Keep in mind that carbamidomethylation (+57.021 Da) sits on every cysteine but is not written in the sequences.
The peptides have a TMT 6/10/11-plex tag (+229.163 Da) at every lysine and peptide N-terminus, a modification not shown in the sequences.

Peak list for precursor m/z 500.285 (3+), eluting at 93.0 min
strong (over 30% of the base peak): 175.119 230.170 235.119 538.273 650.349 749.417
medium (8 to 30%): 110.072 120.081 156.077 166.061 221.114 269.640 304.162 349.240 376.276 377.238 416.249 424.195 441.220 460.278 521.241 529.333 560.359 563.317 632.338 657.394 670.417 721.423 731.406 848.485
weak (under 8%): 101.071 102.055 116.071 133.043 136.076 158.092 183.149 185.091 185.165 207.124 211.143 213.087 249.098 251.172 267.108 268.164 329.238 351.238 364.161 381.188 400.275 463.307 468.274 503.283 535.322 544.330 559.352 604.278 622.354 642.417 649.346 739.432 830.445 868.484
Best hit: FWSVVIPHER, 0.99
Monoisotopic mass: 1497.8295 Da
Source protein: Autotaxin (ENPP2, A0A8C0YTW1)
Taxon: Canis lupus
Observed mass: 1497.833 Da
Termini: one end was not made by the enzyme
Order not shown by the fragments: none
Matched peaks: y1 +R (175.119), y2 +E (304.162), y3 +H (441.220), y3²⁺ (221.114), y4 +P (538.273), y4²⁺ (269.640), b1 +F (377.238), b2 +W (563.317), b3 +S (650.349), b4 +V (749.417), b5 +V (848.485), y1-NH3 (158.092), y3-NH3 (424.195), y4-NH3 (521.241), y7-H2O²⁺ (416.249), b3-H2O (632.338), b4-H2O (731.406), a1 (349.240), a2 (535.322), a3 (622.354), a4 (721.423), int(IP-CO) (183.149), int(PH-CO) (207.124), int(IP) (211.143), int(PH) (235.119), int(HE-H2O) (249.098), int(HE) (267.108), int(PHE) (364.161), Imm-E (102.055), Imm-H (110.072), Imm-F (120.081), intact tag (230.170)

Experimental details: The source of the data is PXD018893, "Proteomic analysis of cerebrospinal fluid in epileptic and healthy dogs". Source organism: Canis lupus familiaris. Sample conditions: material: cerebrospinal fluid. Digestion protease: trypsin. The mass spectrometer used for acquisition was Q Exactive Plus.